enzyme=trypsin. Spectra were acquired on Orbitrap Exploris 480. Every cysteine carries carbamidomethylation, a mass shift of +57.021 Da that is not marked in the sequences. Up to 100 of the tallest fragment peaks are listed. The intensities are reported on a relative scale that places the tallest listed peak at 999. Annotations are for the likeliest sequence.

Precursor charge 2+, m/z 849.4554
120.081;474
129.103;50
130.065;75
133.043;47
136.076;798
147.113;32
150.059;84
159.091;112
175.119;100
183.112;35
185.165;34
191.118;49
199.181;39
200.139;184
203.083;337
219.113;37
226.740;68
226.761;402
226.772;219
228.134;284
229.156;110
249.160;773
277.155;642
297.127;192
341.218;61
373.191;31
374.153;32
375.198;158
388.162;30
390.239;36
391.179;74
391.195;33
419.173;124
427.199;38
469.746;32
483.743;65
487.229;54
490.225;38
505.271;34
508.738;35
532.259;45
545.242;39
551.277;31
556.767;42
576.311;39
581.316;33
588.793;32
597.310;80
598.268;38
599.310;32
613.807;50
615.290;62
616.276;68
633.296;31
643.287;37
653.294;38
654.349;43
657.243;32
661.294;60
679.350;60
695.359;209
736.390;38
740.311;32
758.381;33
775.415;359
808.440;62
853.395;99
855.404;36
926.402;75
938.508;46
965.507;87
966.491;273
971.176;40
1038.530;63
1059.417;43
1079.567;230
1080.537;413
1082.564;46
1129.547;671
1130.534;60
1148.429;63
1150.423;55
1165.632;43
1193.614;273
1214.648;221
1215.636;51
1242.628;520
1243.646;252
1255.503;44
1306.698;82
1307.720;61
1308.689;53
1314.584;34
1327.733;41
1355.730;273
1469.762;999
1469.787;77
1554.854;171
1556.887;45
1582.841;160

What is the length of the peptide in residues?
Peptide length = 14 residues.

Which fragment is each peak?
229.156 y2 +IP, 1308.689 y11, 277.155 b2 +YL, 390.239 b3 +I, 505.271 b4 +D, 775.415 b6 +NR, 1129.547 b9 +PPC, 1242.628 b10 +I, 1355.730 b11 +L, 1469.762 b12 +N, 1582.841 b13 +I, 758.381 b6-NH3, 556.767 b9-NH3++, 249.160 a2, 1554.854 a13, 200.139 int(LN-CO), 228.134 int(LN), 341.218 int(ILN), 581.316 int(PPCIL), 695.359 int(PPCILN), 133.043 Imm-C(cam), 136.076 Imm-Y

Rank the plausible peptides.
YLIDNRPPCILNIP
ID confidence: 0.99

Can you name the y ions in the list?
y2 and y11.

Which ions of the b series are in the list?
b2, b3, b4, b6, b9, b10, b11, b12 and b13.